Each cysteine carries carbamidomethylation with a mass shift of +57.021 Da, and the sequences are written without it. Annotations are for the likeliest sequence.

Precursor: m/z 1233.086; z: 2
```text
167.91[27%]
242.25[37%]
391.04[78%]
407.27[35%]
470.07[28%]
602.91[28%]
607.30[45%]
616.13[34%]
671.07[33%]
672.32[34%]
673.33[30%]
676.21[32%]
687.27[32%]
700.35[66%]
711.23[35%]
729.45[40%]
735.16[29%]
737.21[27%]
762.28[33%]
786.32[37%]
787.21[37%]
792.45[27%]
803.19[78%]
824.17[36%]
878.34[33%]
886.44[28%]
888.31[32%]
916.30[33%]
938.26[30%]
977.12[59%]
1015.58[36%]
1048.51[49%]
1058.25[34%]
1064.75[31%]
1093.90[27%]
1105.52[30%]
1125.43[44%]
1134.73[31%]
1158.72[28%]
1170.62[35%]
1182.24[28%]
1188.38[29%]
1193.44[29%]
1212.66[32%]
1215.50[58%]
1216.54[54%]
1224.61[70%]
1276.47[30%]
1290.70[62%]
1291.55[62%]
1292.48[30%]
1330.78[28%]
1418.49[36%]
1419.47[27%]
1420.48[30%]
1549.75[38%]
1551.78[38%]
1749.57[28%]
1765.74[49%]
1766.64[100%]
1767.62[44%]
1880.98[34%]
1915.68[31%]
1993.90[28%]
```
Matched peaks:
- y5, 616.13
- y6, 729.45
- y11, 1290.70
- y12, 1418.49
- y13, 1549.75
- y15, 1765.74
- y17, 1993.90
- b2, 242.25
- b6, 700.35
- b7, 787.21
- b8, 916.30
- b10-NH3, 1158.72
- y11 M+1, 1291.55
- y12 M+1, 1419.47
Candidate: KLETDISQ(deam)MQGEMEDILQEAR (prob. 0.75); else KLETDISQMQGEMEDILQEAR picked at isotope +1 (prob. 0.10)
From protein: Myosin-2 (MYH2, Q9UKX2)
Residues: 1735-1755

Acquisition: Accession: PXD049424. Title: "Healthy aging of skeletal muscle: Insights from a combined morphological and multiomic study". Source species: Homo sapiens. The sample: material: skeletal muscle biopsy; clinical group: healthy (no neuromuscular disorder); extract: whole tissue protein lysate, tryptic digest. Peptides were produced with trypsin as the protease. Fragmentation was carried out by HCD, with Orbitrap Fusion Lumos as the instrument. Low-resolution MS/MS; allow 0.5 m/z on fragment masses.